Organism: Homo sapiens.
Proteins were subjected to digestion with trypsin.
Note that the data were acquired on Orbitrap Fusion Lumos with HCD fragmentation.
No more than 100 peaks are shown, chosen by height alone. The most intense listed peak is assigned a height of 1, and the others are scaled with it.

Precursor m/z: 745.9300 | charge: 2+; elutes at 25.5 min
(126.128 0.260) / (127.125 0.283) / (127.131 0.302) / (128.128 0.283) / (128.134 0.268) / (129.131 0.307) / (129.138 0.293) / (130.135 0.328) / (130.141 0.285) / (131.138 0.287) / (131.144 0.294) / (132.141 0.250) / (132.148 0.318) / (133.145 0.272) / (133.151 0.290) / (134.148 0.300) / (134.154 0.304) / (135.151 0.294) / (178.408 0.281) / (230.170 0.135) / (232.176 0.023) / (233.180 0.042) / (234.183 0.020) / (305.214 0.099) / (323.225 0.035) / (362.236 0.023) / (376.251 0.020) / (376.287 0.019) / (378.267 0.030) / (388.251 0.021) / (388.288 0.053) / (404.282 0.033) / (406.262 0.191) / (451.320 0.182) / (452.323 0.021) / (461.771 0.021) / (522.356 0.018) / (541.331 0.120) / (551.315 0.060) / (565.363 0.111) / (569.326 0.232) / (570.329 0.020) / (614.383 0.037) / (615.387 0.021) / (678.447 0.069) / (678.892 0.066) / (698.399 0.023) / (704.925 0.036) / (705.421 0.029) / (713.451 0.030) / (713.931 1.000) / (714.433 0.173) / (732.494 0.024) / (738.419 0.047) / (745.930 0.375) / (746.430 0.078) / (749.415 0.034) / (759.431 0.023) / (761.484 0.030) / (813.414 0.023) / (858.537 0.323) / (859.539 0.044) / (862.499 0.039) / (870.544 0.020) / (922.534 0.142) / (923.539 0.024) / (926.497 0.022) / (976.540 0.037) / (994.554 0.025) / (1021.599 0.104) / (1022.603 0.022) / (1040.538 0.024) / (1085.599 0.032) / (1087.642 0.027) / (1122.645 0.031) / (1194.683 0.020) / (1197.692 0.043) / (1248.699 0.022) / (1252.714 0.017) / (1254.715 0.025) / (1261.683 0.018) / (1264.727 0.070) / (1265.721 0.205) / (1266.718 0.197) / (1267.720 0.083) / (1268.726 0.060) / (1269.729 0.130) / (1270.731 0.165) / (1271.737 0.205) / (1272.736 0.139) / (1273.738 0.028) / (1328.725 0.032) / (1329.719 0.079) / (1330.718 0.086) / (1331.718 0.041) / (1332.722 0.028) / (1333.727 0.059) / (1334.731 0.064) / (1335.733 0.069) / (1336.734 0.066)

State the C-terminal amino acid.
Lysine (K).

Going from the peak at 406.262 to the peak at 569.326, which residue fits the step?
Spacing 163.064 -> tyrosine (Y), residue mass 163.063.

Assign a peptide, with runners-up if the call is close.
[+304.2071]-TYPM[+15.9949]LNK[+304.2071], confident, 99%

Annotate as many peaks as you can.
precursor-CH4SO^2 713.93, precursor^2 745.93, tag reporter 130.14, y(5)-CH4SO 858.54, tag reporter 132.15, tag reporter 129.13, tag reporter 134.15, tag reporter 127.13, tag reporter 134.15, tag reporter 135.15, tag reporter 131.14, tag reporter 129.14, tag reporter 133.15, tag reporter 131.14, tag reporter 130.14, tag reporter 127.13, tag reporter 128.13, tag reporter 133.15, tag reporter 128.13, tag reporter 126.13, tag reporter 132.14, b(2) 569.33, b(1) 406.26, y(1) 451.32, precursor-CH4SO^2 13C 714.43, y(5) 922.53, a(2) 541.33, y(2) 565.36, y(6)-CH4SO 1021.60, intact tag 305.21, precursor^2 13C 746.43, y(3) 678.45, b(2)-H2O 551.32, y(5)-CH4SO 13C 859.54, b(5)-CH4SO 862.50, b(6)-CH4SO 976.54, b(4)-CH4SO 749.42, y(6) 1085.60, y(4)-CH4SO 761.48, a(1) 378.27, y(5) 13C 923.54, b(6) 1040.54, b(4) 813.41, b(5) 926.50, y(6)-CH4SO 13C 1022.60, y(5)^2 461.77, y(1) 13C 452.32, b(2) 13C 570.33